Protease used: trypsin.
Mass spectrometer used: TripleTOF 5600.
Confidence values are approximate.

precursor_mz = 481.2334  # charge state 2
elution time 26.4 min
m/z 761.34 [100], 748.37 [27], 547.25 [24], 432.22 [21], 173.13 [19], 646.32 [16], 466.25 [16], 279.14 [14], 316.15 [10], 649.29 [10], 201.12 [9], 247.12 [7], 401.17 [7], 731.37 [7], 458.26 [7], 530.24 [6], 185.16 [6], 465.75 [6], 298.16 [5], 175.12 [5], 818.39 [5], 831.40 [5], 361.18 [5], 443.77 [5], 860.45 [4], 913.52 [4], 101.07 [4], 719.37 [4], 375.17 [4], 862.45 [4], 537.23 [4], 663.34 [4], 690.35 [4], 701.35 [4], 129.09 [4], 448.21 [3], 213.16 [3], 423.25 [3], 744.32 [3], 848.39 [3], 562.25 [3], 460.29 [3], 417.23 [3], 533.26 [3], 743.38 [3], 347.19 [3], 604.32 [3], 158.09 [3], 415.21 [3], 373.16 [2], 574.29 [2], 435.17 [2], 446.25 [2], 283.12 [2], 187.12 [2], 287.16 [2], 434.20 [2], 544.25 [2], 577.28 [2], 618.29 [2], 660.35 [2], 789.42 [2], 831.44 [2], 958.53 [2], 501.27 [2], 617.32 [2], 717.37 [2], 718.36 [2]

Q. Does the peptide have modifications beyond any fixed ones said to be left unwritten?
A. No, none to report.

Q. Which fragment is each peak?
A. 175.12 y1; 361.18 y3; 432.22 y4; 547.25 y5; 646.32 y6; 761.34 y7; 201.12 b2; 316.15 b3; 530.24 b5; 744.32 y7-NH3; 173.13 a2; 401.17 int DVDA

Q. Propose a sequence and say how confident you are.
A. TVDVDAADR
Estimated probability: 99%

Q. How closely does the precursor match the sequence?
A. Against the calculated m/z of 481.2329, the error is +1.0 ppm.